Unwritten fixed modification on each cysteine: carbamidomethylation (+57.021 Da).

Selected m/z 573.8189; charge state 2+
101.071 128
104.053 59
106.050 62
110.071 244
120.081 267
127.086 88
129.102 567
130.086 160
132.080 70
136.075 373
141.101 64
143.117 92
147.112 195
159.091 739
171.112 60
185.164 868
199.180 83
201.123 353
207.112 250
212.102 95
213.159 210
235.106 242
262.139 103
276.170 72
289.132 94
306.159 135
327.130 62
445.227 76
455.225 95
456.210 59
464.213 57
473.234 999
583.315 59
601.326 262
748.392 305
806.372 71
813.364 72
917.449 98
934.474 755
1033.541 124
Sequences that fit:
* IVWFKPNDK (secure)
Formula: C56H83N13O13
Theoretical neutral mass: 1145.6233 Da
Precursor error: -0.1 ppm
Explained intensity: 70%
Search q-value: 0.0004
Residues the ladder does not order: P6-N7
Annotation:
- immonium F, 120.081
- y_1-H2O, 129.102
- y_1-NH3, 130.086
- y_1, 147.112
- immonium W, 159.091
- a_2, 185.164
- internal PN, 212.102
- b_2, 213.159
- y_2, 262.139
- internal FK, 276.170
- internal PND, 327.130
- y_4-H2O, 455.225
- y_4-NH3, 456.210
- y_4, 473.234
- y_5-H2O, 583.315
- y_5, 601.326
- y_6, 748.392
- y_7-NH3, 917.449
- y_7, 934.474
- y_8, 1033.541

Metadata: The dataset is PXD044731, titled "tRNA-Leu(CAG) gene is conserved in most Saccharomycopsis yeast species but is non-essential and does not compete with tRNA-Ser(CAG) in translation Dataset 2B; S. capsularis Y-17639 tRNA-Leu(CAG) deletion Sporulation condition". The sample analysed here came from Saccharomycopsis capsularis. The study asks whether the conserved tRNA-Leu(CAG) gene in Saccharomycopsis yeasts, which translate CUG as serine, contributes to translation, particularly during sporulation. This dataset covers a tRNA-Leu(CAG) deletion strain of S. capsularis grown under sporulation conditions, analysed by shotgun proteomics to check how CUG codons are translated. The sample: strain: NRRL Y-17639; genotype: tRNA-Leu(CAG) deletion; material: cells; treatment: sporulation condition; medium: YM agar; time: 24 days at 25 °C. The proteins underwent trypsin digestion. Analysis was carried out on Q Exactive. Peaks come from MaxQuant's processed lists, in which most multiply charged fragments are given as 1+.